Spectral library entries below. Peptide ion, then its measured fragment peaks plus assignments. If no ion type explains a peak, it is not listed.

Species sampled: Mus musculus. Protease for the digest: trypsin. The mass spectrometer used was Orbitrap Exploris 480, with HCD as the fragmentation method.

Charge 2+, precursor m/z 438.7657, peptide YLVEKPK
102.0554 12 imm. E
129.1028 64 y1-H2O
130.0869 16 y1-NH3
136.0762 100 imm. Y
147.1134 26 y1
201.1240 7 int. VE-CO
226.1561 6 y2-H2O
229.1192 3 int. VE
240.1350 10 int. EK-H2O
244.1665 23 y2
249.1606 63 a2
258.1475 7 int. EK
277.1557 20 b2
372.2620 7 y3
501.3060 14 y4
600.3742 67 y5
713.4605 19 y6
Conf.: 99%